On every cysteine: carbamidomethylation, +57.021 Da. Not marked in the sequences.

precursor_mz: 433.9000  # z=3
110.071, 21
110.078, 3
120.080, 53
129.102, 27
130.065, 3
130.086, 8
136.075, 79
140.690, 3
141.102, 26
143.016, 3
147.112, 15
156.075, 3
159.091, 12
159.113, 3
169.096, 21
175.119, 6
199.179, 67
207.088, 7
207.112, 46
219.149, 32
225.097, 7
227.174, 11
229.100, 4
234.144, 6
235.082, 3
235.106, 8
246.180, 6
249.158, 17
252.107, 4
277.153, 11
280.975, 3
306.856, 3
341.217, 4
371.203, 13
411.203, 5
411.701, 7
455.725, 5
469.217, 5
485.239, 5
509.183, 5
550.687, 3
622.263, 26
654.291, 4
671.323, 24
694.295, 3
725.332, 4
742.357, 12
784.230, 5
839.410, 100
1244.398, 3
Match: IIYAPAWNHSK
Probability correct: 0.99
Chemical formula: C62H90N16O15
Error: +0.8 ppm
Explained intensity: 76%
Bonds covered: 9 of 10
Residues the ladder does not order: none
Fragment ions: 110.071: immonium H; 129.102: y1-H2O; 130.086: y1-NH3; 136.075: immonium Y; 141.102: internal-AP-CO; 147.112: y1; 159.091: immonium W; 169.096: internal-AP; 199.179: a2; 207.088: internal-HS-H2O; 207.112: internal-YA-CO; 225.097: internal-HS; 227.174: b2; 234.144: y2; 235.106: internal-YA; 249.158: internal-IY-CO; 252.107: internal-NH; 277.153: internal-IY; 371.203: y3; 411.203: y7-H2O++; 411.701: y7-NH3++; 455.725: y8++; 469.217: internal-PAWN; 485.239: y4; 654.291: y5-NH3; 671.323: y5; 725.332: y6-NH3; 742.357: y6; 839.410: y7

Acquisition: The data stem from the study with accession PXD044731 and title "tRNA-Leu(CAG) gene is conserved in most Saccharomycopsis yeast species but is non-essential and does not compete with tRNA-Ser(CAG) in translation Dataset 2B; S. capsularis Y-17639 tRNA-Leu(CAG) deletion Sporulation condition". Organism: Saccharomycopsis capsularis. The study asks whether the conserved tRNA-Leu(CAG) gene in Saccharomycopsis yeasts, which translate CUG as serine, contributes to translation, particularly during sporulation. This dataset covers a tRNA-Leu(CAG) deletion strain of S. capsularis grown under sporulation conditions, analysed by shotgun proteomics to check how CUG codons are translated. Recorded for this sample: strain: NRRL Y-17639; genotype: tRNA-Leu(CAG) deletion; material: cells; treatment: sporulation condition; medium: YM agar; time: 24 days at 25 °C. Protein cleavage by trypsin. For these measurements the instrument was Q Exactive. Fragments with a clear isotope pattern were recalculated as singly charged ions.